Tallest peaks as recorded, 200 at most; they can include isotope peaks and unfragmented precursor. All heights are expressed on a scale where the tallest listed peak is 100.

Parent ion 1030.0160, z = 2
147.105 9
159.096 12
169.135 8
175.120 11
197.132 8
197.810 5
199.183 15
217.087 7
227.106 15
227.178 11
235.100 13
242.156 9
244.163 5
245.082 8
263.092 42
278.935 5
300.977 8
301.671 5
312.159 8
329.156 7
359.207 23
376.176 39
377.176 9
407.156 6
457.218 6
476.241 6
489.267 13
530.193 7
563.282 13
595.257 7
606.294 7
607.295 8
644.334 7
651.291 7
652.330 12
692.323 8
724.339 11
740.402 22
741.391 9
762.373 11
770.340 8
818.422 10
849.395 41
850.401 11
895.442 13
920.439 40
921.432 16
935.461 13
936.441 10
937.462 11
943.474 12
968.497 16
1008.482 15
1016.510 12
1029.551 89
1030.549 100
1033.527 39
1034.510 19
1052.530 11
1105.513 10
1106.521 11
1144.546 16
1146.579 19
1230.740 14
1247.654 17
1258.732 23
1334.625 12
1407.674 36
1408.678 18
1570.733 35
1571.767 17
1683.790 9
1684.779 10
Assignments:
* 476.241 = y4
* 563.282 = y5 +S
* 762.373 = y7 +AQ
* 849.395 = y8 +S
* 920.439 = y9 +A
* 1033.527 = y10 +L
* 1146.579 = y11 +L
* 1247.654 = y12 +T
* 1407.674 = y13 +C[Carbamidomethyl]
* 1570.733 = y14 +Y
* 263.092 = b2 +MM
* 376.176 = b3 +I
* 489.267 = b4 +L
* 652.330 = b5 +Y
* 1016.510 = y10-NH3
* 245.082 = b2-H2O
* 1008.482 = b8-H2O
* 199.183 = internal-IL-CO
* 227.178 = internal-IL
* 377.176 = b3 13C
* 850.401 = y8 13C
* 1408.678 = y13 13C
Rank 1: MMILYC[Carbamidomethyl]TLLASAQSEAEK - firm
Formula: C88H147N21O29S3 | Precursor mass error: +16.4 ppm | Intensity explained: 39% | Protein match: U5 small nuclear ribonucleoprotein 200 kDa helicase (SNRNP200, O75643) | Position in protein: 326-343 | Observed mass: 2058.017 Da

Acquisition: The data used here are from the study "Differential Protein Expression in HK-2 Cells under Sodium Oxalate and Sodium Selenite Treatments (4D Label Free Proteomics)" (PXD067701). The biological material was derived from Homo sapiens. Sample details: strain: HK-2; material: cells. The peptides come from proteins digested with trypsin. Acquisition: HCD on Q Exactive.